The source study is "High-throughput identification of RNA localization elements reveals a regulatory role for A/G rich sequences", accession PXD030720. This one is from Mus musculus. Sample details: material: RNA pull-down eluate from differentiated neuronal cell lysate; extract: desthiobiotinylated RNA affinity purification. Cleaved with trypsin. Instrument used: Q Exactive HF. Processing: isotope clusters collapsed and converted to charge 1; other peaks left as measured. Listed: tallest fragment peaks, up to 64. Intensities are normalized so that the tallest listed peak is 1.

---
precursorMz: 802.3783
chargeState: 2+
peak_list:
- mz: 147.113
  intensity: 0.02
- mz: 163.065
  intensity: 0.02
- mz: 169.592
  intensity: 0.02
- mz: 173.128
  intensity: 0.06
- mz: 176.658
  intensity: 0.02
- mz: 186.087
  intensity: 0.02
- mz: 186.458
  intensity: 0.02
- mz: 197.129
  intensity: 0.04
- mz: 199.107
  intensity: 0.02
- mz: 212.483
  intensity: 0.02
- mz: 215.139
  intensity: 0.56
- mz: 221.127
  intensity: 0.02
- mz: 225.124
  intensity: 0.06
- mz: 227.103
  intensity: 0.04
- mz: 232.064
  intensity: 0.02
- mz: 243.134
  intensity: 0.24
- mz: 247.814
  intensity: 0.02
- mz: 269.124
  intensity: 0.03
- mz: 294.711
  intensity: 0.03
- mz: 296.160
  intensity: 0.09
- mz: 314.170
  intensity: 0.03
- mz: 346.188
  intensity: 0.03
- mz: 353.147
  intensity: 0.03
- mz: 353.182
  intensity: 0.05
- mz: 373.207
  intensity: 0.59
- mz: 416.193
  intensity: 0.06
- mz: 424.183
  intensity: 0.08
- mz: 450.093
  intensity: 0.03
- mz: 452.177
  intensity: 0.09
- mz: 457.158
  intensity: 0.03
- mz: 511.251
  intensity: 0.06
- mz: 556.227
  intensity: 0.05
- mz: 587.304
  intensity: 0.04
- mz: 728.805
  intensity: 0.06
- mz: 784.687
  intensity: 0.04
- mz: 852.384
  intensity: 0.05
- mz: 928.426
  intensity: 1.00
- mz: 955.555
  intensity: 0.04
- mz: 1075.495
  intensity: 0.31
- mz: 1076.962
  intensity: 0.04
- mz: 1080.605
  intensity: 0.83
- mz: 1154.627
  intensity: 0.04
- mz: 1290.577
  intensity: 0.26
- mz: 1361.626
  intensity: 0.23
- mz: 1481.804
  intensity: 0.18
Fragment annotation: y(1) +K at 147.11, y(3) +PE at 373.21, y(5) +DV at 587.30, y(7)++ +ED at 416.19, y(8) +P at 928.43, y(9) +F at 1075.50, y(12) +GGT at 1290.58, y(13) +A at 1361.63, b(2) +EL at 243.13, b(3) +A at 314.17, b(2)-H2O at 225.12, b(3)-H2O at 296.16, b(4)-H2O at 353.18, b(6)-H2O at 511.25, a(2) at 215.14, int(AGG) at 186.09, int(VP) at 197.13, int(PE-CO) at 199.11, int(PE) at 227.10, int(PEDD) at 457.16, int(PEDDV) at 556.23
Call: ELAGGTFPEDDVPEK (confidence 0.99)
PTMs: none
Calculated monoisotopic mass: 1602.7413 Da
Mass error: +0.4 ppm
Backbone bonds with an ion: 8 of 14
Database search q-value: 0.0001
Order taken from the database: E1-L2, G4-T6, E9-D10, D11-V12, P13-E14